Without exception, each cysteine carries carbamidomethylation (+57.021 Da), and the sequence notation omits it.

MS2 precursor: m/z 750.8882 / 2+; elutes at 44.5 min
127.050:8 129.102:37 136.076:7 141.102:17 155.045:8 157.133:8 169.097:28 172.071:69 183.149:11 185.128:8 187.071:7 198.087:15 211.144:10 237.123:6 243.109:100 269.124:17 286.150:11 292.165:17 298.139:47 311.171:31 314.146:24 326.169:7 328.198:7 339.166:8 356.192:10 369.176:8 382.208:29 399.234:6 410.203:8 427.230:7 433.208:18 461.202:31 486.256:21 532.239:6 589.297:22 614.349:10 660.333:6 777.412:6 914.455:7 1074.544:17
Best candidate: GNALAPAEYKPIDAA (confidence 0.99)
Theoretical neutral mass: 1499.7620 Da
Intensity explained: 55%
Measured neutral mass: 1499.762 Da
Marked peaks: 486.26 y5, 614.35 y6, 777.41 y7, 1074.54 y10, 172.07 b2, 243.11 b3, 356.19 b4, 427.23 b5, 155.05 b2-NH3, 339.17 b4-NH3, 410.20 b5-NH3, 328.20 a4, 399.23 a5, 298.14 internal PAE, 326.17 internal PID, 369.18 internal APAE, 461.20 internal PAEY, 589.30 internal PAEYK, 136.08 imm. Y

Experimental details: Organism(s): Synechococcus elongatus PCC 7942 = FACHB-805. The sample: strain: PCC 7942; material: isolated thylakoid membranes; genotype: wild type; medium: BG11; treatment: growth light (40 µmol photons m-2 s-1); time: 14 days. Protein cleavage by trypsin. The mass spectrometer used for acquisition was Q Exactive.